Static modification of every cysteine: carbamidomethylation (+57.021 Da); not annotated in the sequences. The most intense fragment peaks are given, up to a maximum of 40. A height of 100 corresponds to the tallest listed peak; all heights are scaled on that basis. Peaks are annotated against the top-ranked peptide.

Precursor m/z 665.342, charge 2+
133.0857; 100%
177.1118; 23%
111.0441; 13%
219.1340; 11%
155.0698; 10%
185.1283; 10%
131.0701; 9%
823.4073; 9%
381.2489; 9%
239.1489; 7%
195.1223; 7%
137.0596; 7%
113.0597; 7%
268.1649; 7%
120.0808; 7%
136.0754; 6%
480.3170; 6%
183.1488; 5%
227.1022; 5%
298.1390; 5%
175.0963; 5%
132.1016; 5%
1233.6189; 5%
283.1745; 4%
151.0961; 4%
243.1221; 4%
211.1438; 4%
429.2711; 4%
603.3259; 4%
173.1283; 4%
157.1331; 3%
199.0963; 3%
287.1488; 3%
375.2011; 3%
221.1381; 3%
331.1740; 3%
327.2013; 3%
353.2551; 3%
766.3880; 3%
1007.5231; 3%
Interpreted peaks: 132.1016 is y1; 219.1340 is y2; 429.2711 is y4; 120.0808 is immonium F; 136.0754 is immonium Y
Top hit: YSEFINFPISL - 0.60
Observed mass: 1328.669 Da

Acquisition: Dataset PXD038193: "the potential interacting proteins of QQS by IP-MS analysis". Taxonomy: Arabidopsis thaliana. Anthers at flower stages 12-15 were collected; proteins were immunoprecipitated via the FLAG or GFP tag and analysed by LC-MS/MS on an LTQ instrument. Sample conditions: material: anthers; time: flower stage 12-15; genotype: wild type; extract: anti-FLAG immunoprecipitation. The protease here was trypsin. Instrument: LTQ; fragmentation: HCD.